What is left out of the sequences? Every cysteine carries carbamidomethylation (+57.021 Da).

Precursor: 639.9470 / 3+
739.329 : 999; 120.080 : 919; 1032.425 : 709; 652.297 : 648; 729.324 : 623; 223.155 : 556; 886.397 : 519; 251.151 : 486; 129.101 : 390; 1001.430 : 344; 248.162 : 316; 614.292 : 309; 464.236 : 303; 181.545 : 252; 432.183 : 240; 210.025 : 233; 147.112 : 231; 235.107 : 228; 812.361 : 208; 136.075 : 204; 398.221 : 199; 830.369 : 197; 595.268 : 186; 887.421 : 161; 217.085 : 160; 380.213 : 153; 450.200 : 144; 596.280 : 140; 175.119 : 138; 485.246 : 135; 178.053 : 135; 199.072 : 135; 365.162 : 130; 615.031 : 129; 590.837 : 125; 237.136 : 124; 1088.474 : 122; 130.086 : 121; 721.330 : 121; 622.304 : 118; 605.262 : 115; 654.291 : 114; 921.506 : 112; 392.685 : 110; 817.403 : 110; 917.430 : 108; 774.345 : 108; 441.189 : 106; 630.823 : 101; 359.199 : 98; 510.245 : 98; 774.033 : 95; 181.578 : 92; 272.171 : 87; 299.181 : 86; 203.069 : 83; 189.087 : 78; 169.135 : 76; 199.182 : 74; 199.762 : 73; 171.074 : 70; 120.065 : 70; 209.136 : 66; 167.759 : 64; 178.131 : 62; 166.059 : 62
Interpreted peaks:
120.080 immonium F
129.101 y1-H2O
130.086 y1-NH3
147.112 y1
189.087 int TS
223.155 a2
235.107 int FS
248.162 y2
251.151 b2
359.199 y3-H2O
365.162 b6++
380.213 b3-H2O
398.221 b3
450.200 b8-H2O++
464.236 y4
485.246 b4
595.268 y5
596.280 b5-H2O
614.292 b5
652.297 y6
721.330 y7-H2O
729.324 b6
739.329 y7
812.361 b7-H2O
830.369 b7
886.397 y8
1001.430 y9
1032.425 b9
1088.474 y10
Sequence: HIFSEDTSDFSGMSETK (prob. 99%)
Calculated monoisotopic mass: 1916.8098 Da
Intensity explained: 69%
Order not shown by the fragments: H1-I2, S14-E15

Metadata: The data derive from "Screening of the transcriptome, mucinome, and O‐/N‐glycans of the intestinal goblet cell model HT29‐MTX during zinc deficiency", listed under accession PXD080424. The sample under study is from Homo sapiens. Enzymatic digestion was performed using trypsin. Mass spectrometer Orbitrap Eclipse, fragmentation HCD.